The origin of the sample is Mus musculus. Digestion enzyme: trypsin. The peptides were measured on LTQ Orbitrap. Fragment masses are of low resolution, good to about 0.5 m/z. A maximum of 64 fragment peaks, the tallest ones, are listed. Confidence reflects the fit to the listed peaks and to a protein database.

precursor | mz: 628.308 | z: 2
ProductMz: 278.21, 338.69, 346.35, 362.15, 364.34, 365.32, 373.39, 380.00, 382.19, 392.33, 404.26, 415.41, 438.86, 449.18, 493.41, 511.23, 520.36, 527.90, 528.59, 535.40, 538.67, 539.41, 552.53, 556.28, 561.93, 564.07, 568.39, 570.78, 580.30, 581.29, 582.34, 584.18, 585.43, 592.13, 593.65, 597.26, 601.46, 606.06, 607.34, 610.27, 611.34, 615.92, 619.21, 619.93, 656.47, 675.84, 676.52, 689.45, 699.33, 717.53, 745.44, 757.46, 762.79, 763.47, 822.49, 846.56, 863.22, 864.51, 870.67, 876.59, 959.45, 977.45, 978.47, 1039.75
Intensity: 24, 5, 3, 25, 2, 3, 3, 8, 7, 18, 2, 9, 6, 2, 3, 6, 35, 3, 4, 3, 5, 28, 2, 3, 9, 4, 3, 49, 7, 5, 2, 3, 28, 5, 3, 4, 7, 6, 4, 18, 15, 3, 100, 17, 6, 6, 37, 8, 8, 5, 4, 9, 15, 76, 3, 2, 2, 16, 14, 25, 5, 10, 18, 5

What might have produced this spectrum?
DTYLSHFNPR[+6.0201] (firm, 99%)

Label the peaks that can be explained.
p-H2O++	619.21
y6	763.47
y9++	570.78
y5	676.52
y8++	520.36
y4	539.41
b3-H2O	362.15
y7	876.59
y2	278.21
b8	978.47
y3	392.33
b7	864.51
y9-H2O++	561.93
a6	689.45
b6-H2O	699.33
b5	580.30
y7++	438.86
y8	1039.75
b6	717.53
y6-H2O	745.44
b4	493.41
b7-H2O	846.56

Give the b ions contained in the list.
b4, b5, b6, b7 and b8.